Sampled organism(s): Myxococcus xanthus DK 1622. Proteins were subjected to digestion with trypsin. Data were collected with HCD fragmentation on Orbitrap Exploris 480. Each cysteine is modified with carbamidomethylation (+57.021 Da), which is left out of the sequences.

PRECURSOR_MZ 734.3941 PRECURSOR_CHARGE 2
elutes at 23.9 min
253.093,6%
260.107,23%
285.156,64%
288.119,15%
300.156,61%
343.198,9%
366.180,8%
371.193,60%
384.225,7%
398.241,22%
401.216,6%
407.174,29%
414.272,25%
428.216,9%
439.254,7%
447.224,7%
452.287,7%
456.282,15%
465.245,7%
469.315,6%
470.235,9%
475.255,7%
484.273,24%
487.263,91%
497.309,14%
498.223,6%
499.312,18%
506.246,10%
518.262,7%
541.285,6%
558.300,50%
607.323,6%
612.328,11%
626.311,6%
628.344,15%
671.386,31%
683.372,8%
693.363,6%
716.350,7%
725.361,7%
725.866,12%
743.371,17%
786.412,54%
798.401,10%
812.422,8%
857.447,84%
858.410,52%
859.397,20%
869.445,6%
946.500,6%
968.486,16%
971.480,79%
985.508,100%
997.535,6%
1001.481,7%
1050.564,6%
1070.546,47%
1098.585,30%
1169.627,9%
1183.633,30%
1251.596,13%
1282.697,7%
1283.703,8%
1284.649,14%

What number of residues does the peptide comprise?
A total of 14 residues.

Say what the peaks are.
628.344 is y6 | 743.371 is y7 +D | 971.480 is y9 +ID | 1070.546 is y10 +V | 1183.633 is y11 +L | 1282.697 is y12 +V | 285.156 is b3 +GQV | 398.241 is b4 +L | 497.309 is b5 +V | 725.361 is y7-H2O | 469.315 is a5 | 1283.703 is y12 isotope

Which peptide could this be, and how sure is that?
GQVLVIDDEPAVGR
ID confidence: 0.99

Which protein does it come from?
histidine kinase (MXAN_0095, Q1DG45), residues 644 to 657.

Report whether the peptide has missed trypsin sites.
None.

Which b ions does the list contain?
b3, b4 and b5.